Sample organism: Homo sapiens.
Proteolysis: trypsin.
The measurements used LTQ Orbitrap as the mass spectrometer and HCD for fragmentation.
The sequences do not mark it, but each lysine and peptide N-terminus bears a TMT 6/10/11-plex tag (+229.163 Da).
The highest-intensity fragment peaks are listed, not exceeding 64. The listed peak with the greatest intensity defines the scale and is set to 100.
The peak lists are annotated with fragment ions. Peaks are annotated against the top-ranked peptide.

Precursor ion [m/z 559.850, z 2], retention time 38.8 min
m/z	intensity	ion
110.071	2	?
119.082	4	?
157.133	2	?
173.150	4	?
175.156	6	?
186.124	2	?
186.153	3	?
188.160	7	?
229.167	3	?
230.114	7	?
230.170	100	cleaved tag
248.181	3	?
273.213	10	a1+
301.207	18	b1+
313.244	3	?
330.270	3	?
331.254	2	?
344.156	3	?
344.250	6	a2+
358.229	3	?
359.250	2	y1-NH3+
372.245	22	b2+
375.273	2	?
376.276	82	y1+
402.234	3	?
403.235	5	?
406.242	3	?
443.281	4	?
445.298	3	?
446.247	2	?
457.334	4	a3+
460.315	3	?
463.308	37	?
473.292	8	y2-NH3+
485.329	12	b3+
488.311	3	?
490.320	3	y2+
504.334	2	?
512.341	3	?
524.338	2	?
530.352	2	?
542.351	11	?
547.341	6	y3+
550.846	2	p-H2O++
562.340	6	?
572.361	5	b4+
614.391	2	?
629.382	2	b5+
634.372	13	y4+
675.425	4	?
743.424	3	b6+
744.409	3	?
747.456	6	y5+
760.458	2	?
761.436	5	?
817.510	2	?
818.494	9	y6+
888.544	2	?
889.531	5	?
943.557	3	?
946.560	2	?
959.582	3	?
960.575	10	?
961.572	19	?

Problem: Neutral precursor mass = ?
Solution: 1117.685 Da, the result of (m/z minus 1.00728) times 2.

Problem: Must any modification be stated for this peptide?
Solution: Nope.

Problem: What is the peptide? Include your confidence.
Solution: AALSGNK [confident]